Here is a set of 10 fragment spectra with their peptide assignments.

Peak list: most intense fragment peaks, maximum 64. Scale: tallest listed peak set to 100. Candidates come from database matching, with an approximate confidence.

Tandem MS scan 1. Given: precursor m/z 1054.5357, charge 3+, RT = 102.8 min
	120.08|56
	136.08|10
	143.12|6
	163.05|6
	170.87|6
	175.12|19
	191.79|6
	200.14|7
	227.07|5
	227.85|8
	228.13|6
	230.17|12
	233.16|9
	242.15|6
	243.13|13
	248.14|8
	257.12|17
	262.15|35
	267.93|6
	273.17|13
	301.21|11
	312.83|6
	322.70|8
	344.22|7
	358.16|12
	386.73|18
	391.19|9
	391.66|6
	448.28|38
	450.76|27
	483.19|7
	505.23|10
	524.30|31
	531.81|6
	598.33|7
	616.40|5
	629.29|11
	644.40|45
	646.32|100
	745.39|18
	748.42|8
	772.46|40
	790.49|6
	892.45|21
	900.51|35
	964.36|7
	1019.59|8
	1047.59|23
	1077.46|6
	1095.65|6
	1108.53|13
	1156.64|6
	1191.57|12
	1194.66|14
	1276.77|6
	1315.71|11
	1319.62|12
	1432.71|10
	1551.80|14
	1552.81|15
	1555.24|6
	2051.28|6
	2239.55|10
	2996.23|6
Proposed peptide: (+229.16)-AFPVQQFFLEDIIQM(+15.99)TDFVPSAESR at M+1 - 99%
Interpreted peaks:
	120.08|56 = immonium F
	136.08|10 = ?
	143.12|6 = ?
	163.05|6 = ?
	170.87|6 = ?
	175.12|19 = y1
	191.79|6 = ?
	200.14|7 = int VQ-CO
	227.07|5 = ?
	227.85|8 = ?
	228.13|6 = int VQ
	230.17|12 = intact tag
	233.16|9 = ?
	242.15|6 = int IQ
	243.13|13 = int LE
	248.14|8 = ?
	257.12|17 = int QQ
	262.15|35 = y2
	267.93|6 = ?
	273.17|13 = ?
	301.21|11 = b1
	312.83|6 = ?
	322.70|8 = ?
	344.22|7 = ?
	358.16|12 = int LED
	386.73|18 = ?
	391.19|9 = y3
	391.66|6 = ?
	448.28|38 = b2
	450.76|27 = ?
	483.19|7 = ?
	505.23|10 = int FLED
	524.30|31 = ?
	531.81|6 = ?
	598.33|7 = ?
	616.40|5 = a4
	629.29|11 = y6-NH3
	644.40|45 = b4
	646.32|100 = y6
	745.39|18 = y7
	748.42|8 = ?
	772.46|40 = b5
	790.49|6 = ?
	892.45|21 = y8
	900.51|35 = b6
	964.36|7 = ?
	1019.59|8 = a7
	1047.59|23 = b7
	1077.46|6 = ?
	1095.65|6 = ?
	1108.53|13 = y10
	1156.64|6 = ?
	1191.57|12 = y11-CH4SO
	1194.66|14 = b8
	1276.77|6 = ?
	1315.71|11 = ?
	1319.62|12 = y12-CH4SO
	1432.71|10 = y13-CH4SO
	1551.80|14 = b11
	1552.81|15 = b11 13C
	1555.24|6 = ?
	2051.28|6 = ?
	2239.55|10 = ?
	2996.23|6 = ?

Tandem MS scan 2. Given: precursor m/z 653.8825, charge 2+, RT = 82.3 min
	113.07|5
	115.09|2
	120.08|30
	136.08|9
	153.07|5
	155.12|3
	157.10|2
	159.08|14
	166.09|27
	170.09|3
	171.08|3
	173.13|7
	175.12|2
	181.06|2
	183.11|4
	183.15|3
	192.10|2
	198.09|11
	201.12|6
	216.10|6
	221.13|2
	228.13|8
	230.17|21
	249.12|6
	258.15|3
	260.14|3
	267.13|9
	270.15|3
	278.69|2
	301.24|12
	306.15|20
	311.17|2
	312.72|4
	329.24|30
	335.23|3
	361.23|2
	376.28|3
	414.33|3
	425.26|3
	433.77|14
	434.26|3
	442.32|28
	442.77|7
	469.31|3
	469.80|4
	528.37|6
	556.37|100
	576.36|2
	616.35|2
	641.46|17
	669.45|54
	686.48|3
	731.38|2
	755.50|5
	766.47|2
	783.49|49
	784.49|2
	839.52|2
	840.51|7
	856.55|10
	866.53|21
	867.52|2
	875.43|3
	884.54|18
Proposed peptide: (+229.16)-VININTVGTF - 99%
Interpreted peaks:
	113.07|5 = ?
	115.09|2 = ?
	120.08|30 = immonium F
	136.08|9 = ?
	153.07|5 = ?
	155.12|3 = ?
	157.10|2 = int VG
	159.08|14 = int GT
	166.09|27 = y1
	170.09|3 = ?
	171.08|3 = ?
	173.13|7 = int TV-CO
	175.12|2 = ?
	181.06|2 = ?
	183.11|4 = int TV-H2O
	183.15|3 = ?
	192.10|2 = ?
	198.09|11 = int NT-H2O
	201.12|6 = int TV
	216.10|6 = int NT
	221.13|2 = ?
	228.13|8 = int IN
	230.17|21 = intact tag
	249.12|6 = y2-H2O
	258.15|3 = int TVG
	260.14|3 = ?
	267.13|9 = y2
	270.15|3 = ?
	278.69|2 = ?
	301.24|12 = a1
	306.15|20 = y3-H2O
	311.17|2 = ?
	312.72|4 = ?
	329.24|30 = b1
	335.23|3 = ?
	361.23|2 = ?
	376.28|3 = ?
	414.33|3 = a2
	425.26|3 = ?
	433.77|14 = ?
	434.26|3 = ?
	442.32|28 = b2
	442.77|7 = ?
	469.31|3 = ?
	469.80|4 = ?
	528.37|6 = a3
	556.37|100 = b3
	576.36|2 = ?
	616.35|2 = ?
	641.46|17 = a4
	669.45|54 = b4
	686.48|3 = ?
	731.38|2 = ?
	755.50|5 = a5
	766.47|2 = b5-NH3
	783.49|49 = b5
	784.49|2 = ?
	839.52|2 = ?
	840.51|7 = ?
	856.55|10 = a6
	866.53|21 = b6-H2O
	867.52|2 = b6-NH3
	875.43|3 = ?
	884.54|18 = b6

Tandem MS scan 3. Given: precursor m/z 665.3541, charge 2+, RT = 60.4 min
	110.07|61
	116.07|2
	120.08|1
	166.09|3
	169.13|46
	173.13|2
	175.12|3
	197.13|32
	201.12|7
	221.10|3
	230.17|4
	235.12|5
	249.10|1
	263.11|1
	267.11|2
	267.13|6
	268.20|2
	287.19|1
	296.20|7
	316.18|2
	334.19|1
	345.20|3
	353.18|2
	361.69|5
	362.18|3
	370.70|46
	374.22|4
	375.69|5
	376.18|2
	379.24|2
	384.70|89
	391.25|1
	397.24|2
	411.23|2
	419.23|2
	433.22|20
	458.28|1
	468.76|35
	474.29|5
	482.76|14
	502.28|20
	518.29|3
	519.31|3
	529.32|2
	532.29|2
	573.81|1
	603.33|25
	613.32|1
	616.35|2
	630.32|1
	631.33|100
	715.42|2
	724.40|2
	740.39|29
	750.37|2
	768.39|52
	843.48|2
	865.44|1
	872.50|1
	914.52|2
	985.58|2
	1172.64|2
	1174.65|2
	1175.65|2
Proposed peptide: (+229.16)-GSQEHPVVTF - 99%
Interpreted peaks:
	110.07|61 = immonium H
	116.07|2 = ?
	120.08|1 = immonium F
	166.09|3 = y1
	169.13|46 = int PV-CO
	173.13|2 = int VT-CO
	175.12|3 = ?
	197.13|32 = int PV
	201.12|7 = int VT
	221.10|3 = ?
	230.17|4 = intact tag
	235.12|5 = int HP
	249.10|1 = int EH-H2O
	263.11|1 = ?
	267.11|2 = int EH
	267.13|6 = y2
	268.20|2 = ?
	287.19|1 = b1
	296.20|7 = int PVV
	316.18|2 = ?
	334.19|1 = int HPV
	345.20|3 = ?
	353.18|2 = ?
	361.69|5 = ?
	362.18|3 = ?
	370.70|46 = ?
	374.22|4 = b2
	375.69|5 = b5-H2O++
	376.18|2 = b5-NH3++
	379.24|2 = ?
	384.70|89 = b5++
	391.25|1 = ?
	397.24|2 = int PVVT
	411.23|2 = ?
	419.23|2 = ?
	433.22|20 = b6++
	458.28|1 = ?
	468.76|35 = ?
	474.29|5 = a3
	482.76|14 = b7++
	502.28|20 = b3
	518.29|3 = ?
	519.31|3 = ?
	529.32|2 = ?
	532.29|2 = b8++
	573.81|1 = b9-H2O++
	603.33|25 = a4
	613.32|1 = b4-H2O
	616.35|2 = ?
	630.32|1 = ?
	631.33|100 = b4
	715.42|2 = ?
	724.40|2 = ?
	740.39|29 = a5
	750.37|2 = b5-H2O
	768.39|52 = b5
	843.48|2 = ?
	865.44|1 = b6
	872.50|1 = ?
	914.52|2 = ?
	985.58|2 = ?
	1172.64|2 = ?
	1174.65|2 = ?
	1175.65|2 = ?

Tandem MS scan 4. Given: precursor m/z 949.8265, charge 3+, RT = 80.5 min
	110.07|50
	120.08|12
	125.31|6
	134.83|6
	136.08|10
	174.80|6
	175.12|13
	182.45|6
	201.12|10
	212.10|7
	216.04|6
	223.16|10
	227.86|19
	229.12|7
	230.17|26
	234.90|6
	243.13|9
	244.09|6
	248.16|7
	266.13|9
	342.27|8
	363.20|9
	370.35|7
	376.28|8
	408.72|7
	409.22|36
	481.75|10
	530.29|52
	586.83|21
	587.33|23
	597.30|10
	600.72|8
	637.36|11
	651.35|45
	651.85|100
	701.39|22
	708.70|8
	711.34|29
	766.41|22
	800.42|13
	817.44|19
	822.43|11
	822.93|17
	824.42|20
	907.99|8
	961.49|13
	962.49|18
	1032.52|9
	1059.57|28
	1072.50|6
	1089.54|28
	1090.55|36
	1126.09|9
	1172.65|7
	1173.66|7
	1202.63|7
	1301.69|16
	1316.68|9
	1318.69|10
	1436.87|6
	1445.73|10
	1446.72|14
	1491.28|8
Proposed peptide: (+229.16)-RSQTDLELEVENLGAHLNAYTSR at M+2 - 99%
Interpreted peaks:
	110.07|50 = immonium H
	120.08|12 = ?
	125.31|6 = ?
	134.83|6 = ?
	136.08|10 = immonium Y
	174.80|6 = ?
	175.12|13 = y1
	182.45|6 = ?
	201.12|10 = int DL-CO
	212.10|7 = ?
	216.04|6 = ?
	223.16|10 = ?
	227.86|19 = ?
	229.12|7 = int DL
	230.17|26 = intact tag
	234.90|6 = ?
	243.13|9 = int LE
	244.09|6 = int EN
	248.16|7 = ?
	266.13|9 = int GAH
	342.27|8 = ?
	363.20|9 = y3
	370.35|7 = ?
	376.28|8 = ?
	408.72|7 = ?
	409.22|36 = b5++
	481.75|10 = ?
	530.29|52 = b7++
	586.83|21 = b8++
	587.33|23 = b8++ 13C
	597.30|10 = y5
	600.72|8 = ?
	637.36|11 = ?
	651.35|45 = b9++
	651.85|100 = b9++ 13C
	701.39|22 = ?
	708.70|8 = ?
	711.34|29 = y6
	766.41|22 = ?
	800.42|13 = b5-NH3
	817.44|19 = b5
	822.43|11 = b12++
	822.93|17 = b12++ 13C
	824.42|20 = y7
	907.99|8 = ?
	961.49|13 = y8
	962.49|18 = y8 13C
	1032.52|9 = y9
	1059.57|28 = b7
	1072.50|6 = ?
	1089.54|28 = y10
	1090.55|36 = y10 13C
	1126.09|9 = ?
	1172.65|7 = b8
	1173.66|7 = b8 13C
	1202.63|7 = y11
	1301.69|16 = b9
	1316.68|9 = y12
	1318.69|10 = ?
	1436.87|6 = ?
	1445.73|10 = y13
	1446.72|14 = y13 13C
	1491.28|8 = ?

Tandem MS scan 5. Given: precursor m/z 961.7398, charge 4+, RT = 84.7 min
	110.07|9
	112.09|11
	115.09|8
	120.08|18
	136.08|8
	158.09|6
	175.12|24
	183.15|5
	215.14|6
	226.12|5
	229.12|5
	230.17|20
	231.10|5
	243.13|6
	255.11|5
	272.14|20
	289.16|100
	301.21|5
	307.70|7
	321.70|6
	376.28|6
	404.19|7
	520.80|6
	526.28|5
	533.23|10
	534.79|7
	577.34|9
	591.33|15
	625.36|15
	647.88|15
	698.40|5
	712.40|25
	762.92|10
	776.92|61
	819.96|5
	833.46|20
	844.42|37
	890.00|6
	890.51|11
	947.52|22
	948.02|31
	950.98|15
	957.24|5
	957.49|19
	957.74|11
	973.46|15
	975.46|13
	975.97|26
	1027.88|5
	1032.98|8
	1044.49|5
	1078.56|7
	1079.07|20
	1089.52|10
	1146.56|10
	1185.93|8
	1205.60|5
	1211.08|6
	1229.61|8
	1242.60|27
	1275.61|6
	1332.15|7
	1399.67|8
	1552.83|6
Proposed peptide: (+229.16)-AANRPQNSLLEEILDFDSTTRPTAPITEEDNR at M+1 - 99%
Interpreted peaks:
	110.07|9 = ?
	112.09|11 = immonium R-NH3
	115.09|8 = ?
	120.08|18 = immonium F
	136.08|8 = ?
	158.09|6 = y1-NH3
	175.12|24 = y1
	183.15|5 = ?
	215.14|6 = int IT
	226.12|5 = int PQ
	229.12|5 = int LD
	230.17|20 = intact tag
	231.10|5 = int TE
	243.13|6 = int LE
	255.11|5 = ?
	272.14|20 = y2-NH3
	289.16|100 = y2
	301.21|5 = b1
	307.70|7 = ?
	321.70|6 = b4++
	376.28|6 = ?
	404.19|7 = y3
	520.80|6 = ?
	526.28|5 = b8-NH3++
	533.23|10 = y4
	534.79|7 = b8++
	577.34|9 = ?
	591.33|15 = b9++
	625.36|15 = b4-NH3
	647.88|15 = b10++
	698.40|5 = ?
	712.40|25 = b11++
	762.92|10 = ?
	776.92|61 = b12++
	819.96|5 = ?
	833.46|20 = b13++
	844.42|37 = y15++
	890.00|6 = b14++
	890.51|11 = b14++ 13C
	947.52|22 = b15++
	948.02|31 = b15++ 13C
	950.98|15 = ?
	957.24|5 = prec-NH3++++
	957.49|19 = prec-NH3++++ 13C
	957.74|11 = prec-NH3++++ 13C2
	973.46|15 = y8
	975.46|13 = y17++
	975.97|26 = y17++ 13C
	1027.88|5 = ?
	1032.98|8 = y18++
	1044.49|5 = y9
	1078.56|7 = b17++
	1079.07|20 = b17++ 13C
	1089.52|10 = y19++
	1146.56|10 = ?
	1185.93|8 = ?
	1205.60|5 = ?
	1211.08|6 = ?
	1229.61|8 = ?
	1242.60|27 = y11
	1275.61|6 = ?
	1332.15|7 = ?
	1399.67|8 = ?
	1552.83|6 = b12

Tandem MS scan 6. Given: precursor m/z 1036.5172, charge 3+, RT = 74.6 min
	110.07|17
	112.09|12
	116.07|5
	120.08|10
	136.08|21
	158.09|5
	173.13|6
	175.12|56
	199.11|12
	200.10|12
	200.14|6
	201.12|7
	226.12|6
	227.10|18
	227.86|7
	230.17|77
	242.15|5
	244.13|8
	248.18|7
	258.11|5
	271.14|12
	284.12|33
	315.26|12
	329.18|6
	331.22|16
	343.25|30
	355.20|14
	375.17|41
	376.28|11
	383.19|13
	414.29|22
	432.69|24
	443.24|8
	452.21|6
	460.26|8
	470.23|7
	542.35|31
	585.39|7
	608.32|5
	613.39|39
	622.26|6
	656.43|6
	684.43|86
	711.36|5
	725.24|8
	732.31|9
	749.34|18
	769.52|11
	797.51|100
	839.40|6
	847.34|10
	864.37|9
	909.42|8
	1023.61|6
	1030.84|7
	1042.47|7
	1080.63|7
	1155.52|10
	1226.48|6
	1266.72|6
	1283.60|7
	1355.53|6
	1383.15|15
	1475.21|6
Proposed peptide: (+229.16)-LAQAALPEGVSLQVQEYTDDC(+57.02)EERR at M+1 - 99%
Interpreted peaks:
	110.07|17 = ?
	112.09|12 = immonium R-NH3
	116.07|5 = ?
	120.08|10 = ?
	136.08|21 = immonium Y
	158.09|5 = y1-NH3
	173.13|6 = int SL-CO
	175.12|56 = y1
	199.11|12 = int PE-CO
	200.10|12 = int AQ
	200.14|6 = ?
	201.12|7 = int SL
	226.12|6 = int GVS-H2O
	227.10|18 = int PE
	227.86|7 = ?
	230.17|77 = intact tag
	242.15|5 = int LQ
	244.13|8 = int GVS
	248.18|7 = ?
	258.11|5 = int QE
	271.14|12 = int AQA
	284.12|33 = int PEG
	315.26|12 = a1
	329.18|6 = int SLQ
	331.22|16 = y2
	343.25|30 = b1
	355.20|14 = ?
	375.17|41 = y5++
	376.28|11 = ?
	383.19|13 = int PEGV
	414.29|22 = b2
	432.69|24 = y6++
	443.24|8 = y3-NH3
	452.21|6 = ?
	460.26|8 = y3
	470.23|7 = int PEGVS
	542.35|31 = b3
	585.39|7 = a4
	608.32|5 = ?
	613.39|39 = b4
	622.26|6 = y9++
	656.43|6 = a5
	684.43|86 = b5
	711.36|5 = ?
	725.24|8 = ?
	732.31|9 = y5-NH3
	749.34|18 = y5
	769.52|11 = a6
	797.51|100 = b6
	839.40|6 = ?
	847.34|10 = y6-NH3
	864.37|9 = y6
	909.42|8 = ?
	1023.61|6 = b8
	1030.84|7 = ?
	1042.47|7 = y17++
	1080.63|7 = b9
	1155.52|10 = y19++
	1226.48|6 = y9-NH3
	1266.72|6 = b11
	1283.60|7 = ?
	1355.53|6 = y10-NH3
	1383.15|15 = ?
	1475.21|6 = ?

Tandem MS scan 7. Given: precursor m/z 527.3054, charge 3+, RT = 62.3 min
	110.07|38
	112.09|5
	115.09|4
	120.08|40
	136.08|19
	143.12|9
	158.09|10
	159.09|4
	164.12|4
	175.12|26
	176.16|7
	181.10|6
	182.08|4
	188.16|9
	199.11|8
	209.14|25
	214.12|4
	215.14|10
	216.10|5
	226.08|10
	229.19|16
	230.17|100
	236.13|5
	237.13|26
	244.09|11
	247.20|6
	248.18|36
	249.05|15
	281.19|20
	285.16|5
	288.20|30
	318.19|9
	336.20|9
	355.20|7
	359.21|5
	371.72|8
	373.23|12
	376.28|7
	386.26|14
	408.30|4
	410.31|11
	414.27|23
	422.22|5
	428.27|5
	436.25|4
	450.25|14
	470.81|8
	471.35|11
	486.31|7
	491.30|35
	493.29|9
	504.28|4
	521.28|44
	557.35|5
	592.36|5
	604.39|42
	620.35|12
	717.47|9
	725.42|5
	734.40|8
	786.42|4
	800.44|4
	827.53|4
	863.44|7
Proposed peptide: HVVNAVNEILK(+229.16)D - 99%
Interpreted peaks:
	110.07|38 = immonium H
	112.09|5 = ?
	115.09|4 = ?
	120.08|40 = ?
	136.08|19 = ?
	143.12|9 = ?
	158.09|10 = ?
	159.09|4 = ?
	164.12|4 = ?
	175.12|26 = ?
	176.16|7 = ?
	181.10|6 = ?
	182.08|4 = ?
	188.16|9 = ?
	199.11|8 = ?
	209.14|25 = a2
	214.12|4 = ?
	215.14|10 = ?
	216.10|5 = ?
	226.08|10 = ?
	229.19|16 = ?
	230.17|100 = intact tag
	236.13|5 = ?
	237.13|26 = b2
	244.09|11 = ?
	247.20|6 = ?
	248.18|36 = ?
	249.05|15 = ?
	281.19|20 = ?
	285.16|5 = int VNA
	288.20|30 = ?
	318.19|9 = b3-H2O
	336.20|9 = b3
	355.20|7 = ?
	359.21|5 = ?
	371.72|8 = ?
	373.23|12 = ?
	376.28|7 = ?
	386.26|14 = ?
	408.30|4 = ?
	410.31|11 = ?
	414.27|23 = ?
	422.22|5 = ?
	428.27|5 = ?
	436.25|4 = ?
	450.25|14 = b4
	470.81|8 = ?
	471.35|11 = ?
	486.31|7 = ?
	491.30|35 = y2
	493.29|9 = a5
	504.28|4 = ?
	521.28|44 = b5
	557.35|5 = ?
	592.36|5 = a6
	604.39|42 = y3
	620.35|12 = b6
	717.47|9 = y4
	725.42|5 = ?
	734.40|8 = b7
	786.42|4 = ?
	800.44|4 = ?
	827.53|4 = ?
	863.44|7 = b8

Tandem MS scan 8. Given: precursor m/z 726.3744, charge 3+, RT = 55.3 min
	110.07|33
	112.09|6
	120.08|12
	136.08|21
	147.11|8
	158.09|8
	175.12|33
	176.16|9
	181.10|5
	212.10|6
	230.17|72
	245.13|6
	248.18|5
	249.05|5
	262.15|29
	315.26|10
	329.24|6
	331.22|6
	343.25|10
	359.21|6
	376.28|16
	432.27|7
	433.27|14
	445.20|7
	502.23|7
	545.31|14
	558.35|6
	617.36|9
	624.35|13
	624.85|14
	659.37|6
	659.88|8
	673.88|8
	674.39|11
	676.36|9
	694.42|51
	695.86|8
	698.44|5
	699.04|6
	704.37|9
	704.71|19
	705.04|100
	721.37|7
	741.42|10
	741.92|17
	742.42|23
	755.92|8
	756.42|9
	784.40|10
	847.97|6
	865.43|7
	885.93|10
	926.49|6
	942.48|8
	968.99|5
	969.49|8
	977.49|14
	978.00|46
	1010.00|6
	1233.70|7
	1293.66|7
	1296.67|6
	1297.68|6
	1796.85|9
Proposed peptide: (+229.16)-LSDSEK(+229.16)EVYM(+15.99)QESR at M+2 - 85% or another sequence or form - 15%
Interpreted peaks:
	110.07|33 = ?
	112.09|6 = immonium R-NH3
	120.08|12 = ?
	136.08|21 = immonium Y
	147.11|8 = ?
	158.09|8 = y1-NH3
	175.12|33 = y1
	176.16|9 = ?
	181.10|5 = ?
	212.10|6 = ?
	230.17|72 = intact tag
	245.13|6 = y2-NH3
	248.18|5 = ?
	249.05|5 = ?
	262.15|29 = y2
	315.26|10 = a1
	329.24|6 = ?
	331.22|6 = ?
	343.25|10 = b1
	359.21|6 = ?
	376.28|16 = ?
	432.27|7 = ?
	433.27|14 = ?
	445.20|7 = ?
	502.23|7 = y4-NH3
	545.31|14 = b3
	558.35|6 = ?
	617.36|9 = ?
	624.35|13 = b7++
	624.85|14 = b7++ 13C
	659.37|6 = ?
	659.88|8 = ?
	673.88|8 = b8++
	674.39|11 = b8++ 13C
	676.36|9 = ?
	694.42|51 = ?
	695.86|8 = ?
	698.44|5 = ?
	699.04|6 = ?
	704.37|9 = prec-CH4SO+++
	704.71|19 = prec-CH4SO+++ 13C
	705.04|100 = prec-CH4SO+++ 13C2
	721.37|7 = ?
	741.42|10 = ?
	741.92|17 = ?
	742.42|23 = ?
	755.92|8 = ?
	756.42|9 = ?
	784.40|10 = ?
	847.97|6 = ?
	865.43|7 = ?
	885.93|10 = ?
	926.49|6 = ?
	942.48|8 = ?
	968.99|5 = ?
	969.49|8 = ?
	977.49|14 = ?
	978.00|46 = ?
	1010.00|6 = ?
	1233.70|7 = ?
	1293.66|7 = ?
	1296.67|6 = ?
	1297.68|6 = ?
	1796.85|9 = ?

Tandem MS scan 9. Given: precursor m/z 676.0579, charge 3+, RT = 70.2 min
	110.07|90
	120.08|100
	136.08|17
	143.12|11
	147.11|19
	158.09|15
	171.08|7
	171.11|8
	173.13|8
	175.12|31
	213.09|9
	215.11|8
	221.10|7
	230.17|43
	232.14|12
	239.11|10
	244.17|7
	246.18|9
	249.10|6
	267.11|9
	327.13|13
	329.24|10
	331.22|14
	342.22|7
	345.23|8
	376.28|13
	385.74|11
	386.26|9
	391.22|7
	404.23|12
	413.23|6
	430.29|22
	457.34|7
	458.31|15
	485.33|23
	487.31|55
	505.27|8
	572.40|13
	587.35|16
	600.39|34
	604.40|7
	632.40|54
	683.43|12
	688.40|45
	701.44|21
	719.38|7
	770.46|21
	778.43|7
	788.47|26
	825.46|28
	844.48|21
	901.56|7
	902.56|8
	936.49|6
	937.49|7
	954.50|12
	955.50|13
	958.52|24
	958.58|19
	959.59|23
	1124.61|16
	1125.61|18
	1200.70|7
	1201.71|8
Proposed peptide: (+229.16)-TVGITSLGLEHTELLGR at M+1 - 99%
Interpreted peaks:
	110.07|90 = immonium H
	120.08|100 = ?
	136.08|17 = ?
	143.12|11 = int GI-CO
	147.11|19 = ?
	158.09|15 = y1-NH3
	171.08|7 = ?
	171.11|8 = int GI
	173.13|8 = ?
	175.12|31 = y1
	213.09|9 = ?
	215.11|8 = y2-NH3
	221.10|7 = int HT-H2O
	230.17|43 = intact tag
	232.14|12 = y2
	239.11|10 = int HT
	244.17|7 = ?
	246.18|9 = ?
	249.10|6 = int EH-H2O
	267.11|9 = int EH
	327.13|13 = ?
	329.24|10 = ?
	331.22|14 = b1
	342.22|7 = ?
	345.23|8 = y3
	376.28|13 = ?
	385.74|11 = ?
	386.26|9 = ?
	391.22|7 = ?
	404.23|12 = y7-H2O++
	413.23|6 = y7++
	430.29|22 = b2
	457.34|7 = ?
	458.31|15 = y4
	485.33|23 = ?
	487.31|55 = b3
	505.27|8 = ?
	572.40|13 = a4
	587.35|16 = y5
	600.39|34 = b4
	604.40|7 = ?
	632.40|54 = ?
	683.43|12 = b5-H2O
	688.40|45 = y6
	701.44|21 = b5
	719.38|7 = ?
	770.46|21 = b6-H2O
	778.43|7 = ?
	788.47|26 = b6
	825.46|28 = y7
	844.48|21 = ?
	901.56|7 = b7
	902.56|8 = b7 13C
	936.49|6 = y8-H2O
	937.49|7 = y8-H2O 13C
	954.50|12 = y8
	955.50|13 = y8 13C
	958.52|24 = ?
	958.58|19 = b8
	959.59|23 = b8 13C
	1124.61|16 = y10
	1125.61|18 = y10 13C
	1200.70|7 = b10
	1201.71|8 = b10 13C

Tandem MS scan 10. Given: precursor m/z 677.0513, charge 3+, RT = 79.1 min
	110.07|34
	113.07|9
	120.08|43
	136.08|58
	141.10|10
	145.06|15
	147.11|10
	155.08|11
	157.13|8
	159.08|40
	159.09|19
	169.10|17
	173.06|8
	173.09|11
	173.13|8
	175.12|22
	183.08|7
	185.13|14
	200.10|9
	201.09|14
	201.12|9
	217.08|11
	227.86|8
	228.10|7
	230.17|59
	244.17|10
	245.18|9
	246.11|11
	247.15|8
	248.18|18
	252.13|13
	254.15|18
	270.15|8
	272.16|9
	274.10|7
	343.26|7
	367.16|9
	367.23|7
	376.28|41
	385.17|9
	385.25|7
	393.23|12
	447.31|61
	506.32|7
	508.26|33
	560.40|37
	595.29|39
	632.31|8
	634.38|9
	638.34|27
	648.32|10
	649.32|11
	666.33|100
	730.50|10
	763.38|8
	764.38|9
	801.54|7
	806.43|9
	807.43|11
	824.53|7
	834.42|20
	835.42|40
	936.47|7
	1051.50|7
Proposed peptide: LASIISAEGDAEAAGLLAK(+229.16) - 90%
Interpreted peaks:
	110.07|34 = ?
	113.07|9 = ?
	120.08|43 = ?
	136.08|58 = ?
	141.10|10 = ?
	145.06|15 = ?
	147.11|10 = ?
	155.08|11 = ?
	157.13|8 = a2
	159.08|40 = ?
	159.09|19 = ?
	169.10|17 = ?
	173.06|8 = ?
	173.09|11 = ?
	173.13|8 = ?
	175.12|22 = ?
	183.08|7 = ?
	185.13|14 = b2
	200.10|9 = int AAG
	201.09|14 = ?
	201.12|9 = ?
	217.08|11 = ?
	227.86|8 = ?
	228.10|7 = ?
	230.17|59 = intact tag
	244.17|10 = a3
	245.18|9 = ?
	246.11|11 = ?
	247.15|8 = ?
	248.18|18 = ?
	252.13|13 = ?
	254.15|18 = b3-H2O
	270.15|8 = ?
	272.16|9 = b3
	274.10|7 = ?
	343.26|7 = ?
	367.16|9 = ?
	367.23|7 = b4-H2O
	376.28|41 = y1
	385.17|9 = ?
	385.25|7 = b4
	393.23|12 = ?
	447.31|61 = y2
	506.32|7 = ?
	508.26|33 = ?
	560.40|37 = y3
	595.29|39 = ?
	632.31|8 = ?
	634.38|9 = ?
	638.34|27 = ?
	648.32|10 = ?
	649.32|11 = ?
	666.33|100 = ?
	730.50|10 = y5
	763.38|8 = ?
	764.38|9 = ?
	801.54|7 = y6
	806.43|9 = ?
	807.43|11 = ?
	824.53|7 = ?
	834.42|20 = ?
	835.42|40 = ?
	936.47|7 = ?
	1051.50|7 = ?

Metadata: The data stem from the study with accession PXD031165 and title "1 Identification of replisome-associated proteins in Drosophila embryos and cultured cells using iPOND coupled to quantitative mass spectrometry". The specimen is from Drosophila melanogaster. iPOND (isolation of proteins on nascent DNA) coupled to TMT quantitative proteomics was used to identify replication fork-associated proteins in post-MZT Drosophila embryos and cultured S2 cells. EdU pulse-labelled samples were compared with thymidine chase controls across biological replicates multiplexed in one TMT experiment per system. The sample: extract: iPOND streptavidin pull-down of EdU-labelled nascent chromatin; multiplexed conditions: EdU pulse and thymidine chase replicates. The protein sample was treated with trypsin for digestion. How were the ions fragmented? By HCD.